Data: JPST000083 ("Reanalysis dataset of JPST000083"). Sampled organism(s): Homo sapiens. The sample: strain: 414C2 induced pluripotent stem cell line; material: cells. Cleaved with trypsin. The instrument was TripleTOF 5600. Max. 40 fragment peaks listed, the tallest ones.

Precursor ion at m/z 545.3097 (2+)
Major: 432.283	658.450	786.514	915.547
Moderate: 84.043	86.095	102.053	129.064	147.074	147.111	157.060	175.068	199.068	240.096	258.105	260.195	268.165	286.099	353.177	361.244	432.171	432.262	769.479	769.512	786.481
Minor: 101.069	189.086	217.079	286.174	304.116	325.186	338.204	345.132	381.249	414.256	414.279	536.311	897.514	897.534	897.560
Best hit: SSEQILATLK, probability 0.99
Modifications: none
Chemical formula: C47H84N12O17
Mass error: -2.7 ppm
Explained intensity: 73%
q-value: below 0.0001
Species: Homo sapiens
Precursor neutral mass: 1088.605 Da
Labelled peaks: [(147.111, "y1"), (260.195, "y2"), (361.244, "y3"), (432.283, "y4"), (658.450, "y6"), (786.514, "y7"), (915.547, "y8"), (175.068, "b2"), (304.116, "b3"), (432.171, "b4"), (414.279, "y4-H2O"), (769.479, "y7-NH3"), (897.534, "y8-H2O"), (157.060, "b2-H2O"), (286.099, "b3-H2O"), (147.074, "a2"), (536.311, "p-H2O²⁺"), (268.165, "internal LAT-H2O"), (286.174, "internal LAT"), (84.043, "immonium E-H2O"), (86.095, "immonium L/I"), (101.069, "immonium Q"), (102.053, "immonium E")]